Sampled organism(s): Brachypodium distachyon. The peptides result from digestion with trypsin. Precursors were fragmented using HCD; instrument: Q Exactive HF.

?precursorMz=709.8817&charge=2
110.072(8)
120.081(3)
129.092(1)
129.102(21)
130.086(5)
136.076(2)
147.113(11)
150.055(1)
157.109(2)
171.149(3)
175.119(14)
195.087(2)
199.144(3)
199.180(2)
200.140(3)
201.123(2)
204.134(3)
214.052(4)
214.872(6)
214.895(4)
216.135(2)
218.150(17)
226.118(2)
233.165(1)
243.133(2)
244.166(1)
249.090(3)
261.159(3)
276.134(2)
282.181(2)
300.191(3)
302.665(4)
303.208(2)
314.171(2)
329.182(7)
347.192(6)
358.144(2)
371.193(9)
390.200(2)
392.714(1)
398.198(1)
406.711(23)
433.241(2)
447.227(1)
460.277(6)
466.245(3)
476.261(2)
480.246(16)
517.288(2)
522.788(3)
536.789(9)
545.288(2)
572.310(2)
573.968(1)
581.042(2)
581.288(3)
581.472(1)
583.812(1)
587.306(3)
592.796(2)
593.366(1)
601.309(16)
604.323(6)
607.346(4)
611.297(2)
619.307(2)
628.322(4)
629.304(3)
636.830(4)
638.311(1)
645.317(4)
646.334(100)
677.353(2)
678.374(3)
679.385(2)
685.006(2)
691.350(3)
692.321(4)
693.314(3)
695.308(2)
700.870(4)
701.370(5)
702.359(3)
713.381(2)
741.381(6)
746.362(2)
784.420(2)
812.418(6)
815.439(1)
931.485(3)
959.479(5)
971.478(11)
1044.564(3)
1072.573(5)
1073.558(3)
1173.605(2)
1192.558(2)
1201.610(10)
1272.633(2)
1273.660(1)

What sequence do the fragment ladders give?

The neutral mass calculated from the precursor m/z 709.8817 and charge 2+ is 1417.749 Da.

Starting from water plus a proton (19.018), the y series reads from the C-terminus:
y1 147.113: +128.095 = K
y2 218.150: +71.037 = A
y3 347.192: +129.042 = E
y4 460.277: +113.085 = L/I
y5 607.346: +147.069 = F
y6 678.374: +71.028 = A
y7 815.439: +137.065 = H
Last y -> MH+ (whole peptide): 603.32 = an unresolved gap

For the b series, read from the N-terminus and start from a proton (1.007):
b 476.261: +475.254 = an unresolved gap
b 604.323: +128.062 = Q
b 741.381: +137.058 = H
b 812.418: +71.037 = A
b 959.479: +147.061 = F
b 1072.573: +113.094 = L/I
b 1201.610: +129.037 = E
Remainder from the last b ion to MH+ minus water: 199.14 = a gap that fits A + K (order open)

Partial sequence: [475.254 Da]QHAFLEAK. Read L as L or I.

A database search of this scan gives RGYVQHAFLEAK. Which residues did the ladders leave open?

RGYV weighs 475.254, for the gap of 475.254.
Whole peptide: calculated 1417.747 Da, measured 1417.749.

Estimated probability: 99%
Peak labels: 110.072: imm H | 120.081: imm F | 129.102: y1-H2O | 130.086: y1-NH3 | 136.076: imm Y | 147.113: y1 | 200.140: y2-H2O | 201.123: y2-NH3 | 218.150: y2 | 233.165: int(FL-CO) | 243.133: int(LE) | 261.159: int(FL) | 314.171: int(LEA) | 329.182: y3-H2O | 347.192: y3 | 371.193: b6++ | 390.200: int(FLE) | 398.198: b7-NH3++ | 406.711: b7++ | 460.277: y4 | 476.261: b4 | 480.246: b8++ | 536.789: b9++ | 592.796: b10-NH3++ | 601.309: b10++ | 604.323: b5 | 607.346: y5 | 628.322: b11-NH3++ | 636.830: b11++ | 678.374: y6 | 700.870: precursor-H2O++ | 701.370: precursor-NH3++ | 713.381: a6 | 741.381: b6 | 784.420: a7 | 812.418: b7 | 815.439: y7 | 931.485: a8 | 959.479: b8 | 1072.573: b9 | 1201.610: b10